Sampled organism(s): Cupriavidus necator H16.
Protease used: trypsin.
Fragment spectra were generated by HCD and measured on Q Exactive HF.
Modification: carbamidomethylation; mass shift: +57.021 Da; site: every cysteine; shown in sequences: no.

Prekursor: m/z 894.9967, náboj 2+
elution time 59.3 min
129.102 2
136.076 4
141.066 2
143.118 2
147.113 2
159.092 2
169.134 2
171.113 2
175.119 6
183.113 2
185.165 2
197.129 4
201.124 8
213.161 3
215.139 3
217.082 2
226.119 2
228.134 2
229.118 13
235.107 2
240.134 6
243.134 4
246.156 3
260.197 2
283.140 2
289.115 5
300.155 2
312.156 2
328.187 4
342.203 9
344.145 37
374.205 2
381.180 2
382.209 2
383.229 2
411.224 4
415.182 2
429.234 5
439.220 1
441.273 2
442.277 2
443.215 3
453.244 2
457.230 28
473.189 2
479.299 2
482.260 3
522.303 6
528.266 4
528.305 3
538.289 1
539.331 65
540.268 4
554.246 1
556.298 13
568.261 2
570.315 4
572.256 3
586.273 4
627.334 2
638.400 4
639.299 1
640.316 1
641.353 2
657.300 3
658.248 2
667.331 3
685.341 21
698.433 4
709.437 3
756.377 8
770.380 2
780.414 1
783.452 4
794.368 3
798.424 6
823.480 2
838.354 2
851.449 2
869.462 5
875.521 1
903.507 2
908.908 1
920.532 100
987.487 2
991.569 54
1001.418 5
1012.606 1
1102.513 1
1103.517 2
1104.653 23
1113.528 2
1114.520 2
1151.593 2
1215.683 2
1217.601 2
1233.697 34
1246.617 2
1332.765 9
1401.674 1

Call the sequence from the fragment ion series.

Since the precursor at m/z 894.9967 has charge 2+, its neutral mass is 1787.979 Da.

y ladder from the C-terminus, baseline water + proton = 19.018:
y1 175.119: +156.101 = R
y2 246.156: +71.037 = A
y4 442.277: +196.121 = perhaps P + V (order unknown)
y5 539.331: +97.054 = P
y6 638.400: +99.069 = V
y7 709.437: +71.037 = A
y8 823.480: +114.043 = N
y9 920.532: +97.052 = P
y10 991.569: +71.037 = A
y11 1104.653: +113.084 = L/I
y12 1233.697: +129.044 = E
y13 1332.765: +99.068 = V
Remaining mass between the last y ion and MH+: 456.22 = an unread stretch

We read the b series from the N-terminus, starting from a proton (1.007):
b2 229.118: +228.111 = perhaps D + L/I, or E + V, or M + P (order unknown)
b3 344.145: +115.027 = D
b4 457.230: +113.085 = L/I
b5 556.298: +99.068 = V
b6 685.341: +129.043 = E
b7 798.424: +113.083 = L/I
b8 869.462: +71.038 = A
b? 1151.593: +282.131 = an unread stretch

Sequence with mass gaps: {228.111}DLVELAPNAVP{196.121}AR. L = Leu or Ile.

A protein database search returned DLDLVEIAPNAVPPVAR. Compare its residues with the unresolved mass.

The gap of 228.111 is DL, calculated 228.111.
The gap of 196.121 is PV, calculated 196.121.
Calculated mass 1787.978 Da; observed 1787.979 Da.

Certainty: 0.99
Marked peaks: y9+ = 920.532, y5+ = 539.331, y10+ = 991.569, b3+ = 344.145, y12+ = 1233.697, b4+ = 457.230, y11+ = 1104.653, b6+ = 685.341, b5+ = 556.298, b2+ = 229.118, y13+ = 1332.765, int. LDL = 342.203, a2+ = 201.124, y1+ = 175.119, b7+ = 798.424, y5-NH3+ = 522.303, b8+ = 869.462, a4+ = 429.234, y6+ = 638.400, int. EIAP = 411.224, int. EI = 243.134, int. DLV = 328.187, int. VP = 197.129, y2+ = 246.156, y7+ = 709.437, int. LV = 213.161, b6-H2O+ = 667.331, a5+ = 528.305, int. EI-CO = 215.139, b8-H2O+ = 851.449, int. AV-CO = 143.118, y4+ = 442.277, int. LDLV = 441.273, int. VP-CO = 169.134, y8+ = 823.480, int. AV = 171.113, int. LV-CO = 185.165, int. PNAV = 382.209, y9-NH3+ = 903.507, y12-H2O+ = 1215.683, b11+ = 1151.593, int. APN = 283.140, b4-H2O+ = 439.220, b5-H2O+ = 538.289, b7-H2O+ = 780.414